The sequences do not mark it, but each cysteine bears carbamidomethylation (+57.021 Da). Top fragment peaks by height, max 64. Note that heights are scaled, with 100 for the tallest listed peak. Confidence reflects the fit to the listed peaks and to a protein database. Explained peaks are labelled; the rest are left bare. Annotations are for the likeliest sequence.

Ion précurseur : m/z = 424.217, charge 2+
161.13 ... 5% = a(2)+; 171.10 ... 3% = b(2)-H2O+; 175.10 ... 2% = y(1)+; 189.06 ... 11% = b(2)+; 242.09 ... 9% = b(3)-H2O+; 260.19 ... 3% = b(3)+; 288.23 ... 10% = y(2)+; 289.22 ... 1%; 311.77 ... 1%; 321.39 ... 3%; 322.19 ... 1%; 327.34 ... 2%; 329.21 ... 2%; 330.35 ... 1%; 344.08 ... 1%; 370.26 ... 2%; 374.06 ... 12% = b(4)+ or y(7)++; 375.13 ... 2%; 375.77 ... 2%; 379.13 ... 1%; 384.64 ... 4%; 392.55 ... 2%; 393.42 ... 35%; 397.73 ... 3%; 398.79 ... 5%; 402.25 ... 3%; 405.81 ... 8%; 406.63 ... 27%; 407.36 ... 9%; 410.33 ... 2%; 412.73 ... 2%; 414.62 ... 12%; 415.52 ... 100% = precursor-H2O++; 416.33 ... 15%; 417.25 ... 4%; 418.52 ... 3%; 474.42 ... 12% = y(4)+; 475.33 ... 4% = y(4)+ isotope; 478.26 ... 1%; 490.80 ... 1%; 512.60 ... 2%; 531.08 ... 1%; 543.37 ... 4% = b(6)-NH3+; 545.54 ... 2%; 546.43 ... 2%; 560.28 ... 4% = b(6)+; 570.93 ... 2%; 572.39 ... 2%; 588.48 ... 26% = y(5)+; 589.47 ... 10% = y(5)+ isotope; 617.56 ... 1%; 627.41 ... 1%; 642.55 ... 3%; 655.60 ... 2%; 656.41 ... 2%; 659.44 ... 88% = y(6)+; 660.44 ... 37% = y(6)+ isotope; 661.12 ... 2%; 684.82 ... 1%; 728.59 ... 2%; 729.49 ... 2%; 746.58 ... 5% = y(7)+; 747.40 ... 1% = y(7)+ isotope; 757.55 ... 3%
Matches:
- TSANGEIR (confidence 0.99)
Formula: C33H58N12O14
Share of listed intensity explained: 65%

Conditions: Species of origin: Selaginella moellendorffii. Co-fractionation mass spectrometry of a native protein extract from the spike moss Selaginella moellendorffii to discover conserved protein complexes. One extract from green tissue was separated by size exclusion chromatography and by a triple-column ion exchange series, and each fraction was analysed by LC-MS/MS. The sample: run type: fraction series; material: green tissue; extract: native protein extract, size exclusion chromatography; fraction: SEC fraction 30. Digestion: trypsin. Data acquired on Orbitrap Fusion Lumos. Fragment tolerance: 0.5 m/z.